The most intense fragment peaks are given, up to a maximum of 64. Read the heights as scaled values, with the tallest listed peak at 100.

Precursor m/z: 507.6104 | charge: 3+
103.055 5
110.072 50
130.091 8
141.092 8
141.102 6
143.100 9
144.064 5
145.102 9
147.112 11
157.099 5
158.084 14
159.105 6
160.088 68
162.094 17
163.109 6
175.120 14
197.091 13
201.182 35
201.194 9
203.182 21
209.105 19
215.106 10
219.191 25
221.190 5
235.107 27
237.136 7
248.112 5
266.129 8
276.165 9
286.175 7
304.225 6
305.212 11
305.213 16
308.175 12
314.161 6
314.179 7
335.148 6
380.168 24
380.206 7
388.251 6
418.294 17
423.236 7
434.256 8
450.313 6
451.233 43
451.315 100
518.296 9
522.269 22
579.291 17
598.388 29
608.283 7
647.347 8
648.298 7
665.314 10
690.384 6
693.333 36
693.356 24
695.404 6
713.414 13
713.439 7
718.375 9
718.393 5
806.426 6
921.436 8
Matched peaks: y1 at 175.120, y2 at 276.165, cleaved tag at 305.213, b1 at 434.256, y4 at 518.296, y5 at 647.347, b3 at 690.384, y6 at 718.375
Best hit: (+304.21)-EQQLAEIETR
Certainty: 90%
Modified residues: an iTRAQ 8-plex tag on the N-terminus; Backbone bonds with an ion: 7 of 9; Measured neutral mass: 1519.809 Da

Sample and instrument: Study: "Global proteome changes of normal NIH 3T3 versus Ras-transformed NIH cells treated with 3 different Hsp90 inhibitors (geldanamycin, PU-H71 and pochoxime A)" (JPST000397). The sample analysed here came from Mus musculus. The sample: material: cultured fibroblast cells; time: 24 h treatment; medium: DMEM with 10% fetal bovine serum; mixed in run: normal NIH-3T3 and Ras-transformed NIH-3T3 cells treated with vehicle (DMSO), geldanamycin, PU-H71 or pochoxime A. Enzyme: trypsin. Instrument used: TripleTOF 5600.